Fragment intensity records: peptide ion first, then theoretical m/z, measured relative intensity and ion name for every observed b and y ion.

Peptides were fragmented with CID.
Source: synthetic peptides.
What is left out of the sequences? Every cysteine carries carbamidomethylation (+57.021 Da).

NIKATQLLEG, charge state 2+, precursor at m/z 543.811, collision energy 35
(205.082,9) y2
(228.134,5) b2
(318.166,5) y3
(356.229,7) b3
(385.232,6) b7++
(427.266,7) b4
(431.250,10) y4
(441.774,28) b8++
(486.790,2) y9++
(506.295,100) b9++
(528.314,5) b5
(559.309,4) y5
(656.373,18) b6
(660.356,2) y6
(731.393,2) y7
(769.457,16) b7
(859.488,10) y8
(882.541,43) b8

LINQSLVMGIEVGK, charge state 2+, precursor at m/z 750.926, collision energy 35
(227.175,3) b2
(303.203,8) y3
(341.218,4) b3
(432.245,22) y4
(469.277,8) b4
(545.329,7) y5
(556.309,10) b5
(580.821,2) y11++
(602.351,61) y6
(637.842,90) y12++
(669.393,18) b6
(694.384,5) y13++
(733.391,100) y7
(768.461,13) b7
(832.460,95) y8
(899.502,14) b8
(945.544,39) y9
(956.523,6) b9
(1032.576,48) y10
(1069.607,21) b10
(1160.634,16) y11
(1198.650,11) b11
(1274.677,24) y12
(1297.718,19) b12
(1354.740,3) b13

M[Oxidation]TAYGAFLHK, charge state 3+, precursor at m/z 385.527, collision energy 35
(249.090,17) b2
(272.666,17) y4++
(336.695,42) y6++
(397.256,17) y3
(418.227,42) y7++
(453.745,100) y8++
(504.734,58) b9++
(544.324,17) y4

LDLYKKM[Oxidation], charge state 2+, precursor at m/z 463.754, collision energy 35
(166.053,13) y1
(229.118,17) b2
(293.157,2) y4++
(294.148,11) y2
(317.184,1) b5++
(342.202,8) b3
(349.699,100) y5++
(381.231,4) b6++
(407.212,43) y6++
(422.243,23) y3
(505.266,3) b4
(585.307,38) y4
(633.361,3) b5
(698.391,34) y5
(761.456,17) b6
(813.417,8) y6

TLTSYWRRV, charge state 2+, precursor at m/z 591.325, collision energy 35
(215.139,21) b2
(274.187,10) y2
(308.688,2) y4++
(316.187,9) b3
(390.219,5) y5++
(403.219,2) b4
(430.288,4) y3
(433.735,10) y6++
(454.735,2) b7++
(484.259,16) y7++
(532.785,100) b8++
(540.801,15) y8++
(566.282,4) b5
(616.368,3) y4
(866.463,3) y6
(908.462,17) b7
(967.511,5) y7

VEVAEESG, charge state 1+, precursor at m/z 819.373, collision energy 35
(292.114,2) y3
(328.187,6) b3
(399.224,7) b4
(421.157,9) y4
(492.194,12) y5
(528.266,23) b5
(591.262,23) y6
(657.309,100) b6
(720.305,1) y7
(744.341,60) b7

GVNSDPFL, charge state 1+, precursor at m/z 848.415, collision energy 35
(271.140,2) b3
(279.170,5) y2
(358.172,2) b4
(376.223,100) y3
(473.199,26) b5
(491.250,11) y4
(570.252,4) b6
(578.282,5) y5
(692.325,13) y6
(717.320,58) b7

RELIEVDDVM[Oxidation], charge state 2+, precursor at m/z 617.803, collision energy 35
(265.122,6) y2
(286.151,2) b2
(380.149,5) y3
(399.235,5) b3
(485.746,8) b8++
(495.176,32) y4
(512.319,37) b4
(535.280,9) b9++
(594.244,18) y5
(641.362,24) b5
(723.287,20) y6
(740.430,55) b6
(836.371,5) y7
(855.457,12) b7
(949.455,2) y8
(970.484,20) b8
(1069.552,100) b9

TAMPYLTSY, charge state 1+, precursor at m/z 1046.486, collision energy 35
(483.245,2) y4
(564.249,6) b5
(677.333,33) b6
(743.361,100) y6
(778.380,22) b7
(865.412,15) b8
(874.401,34) y7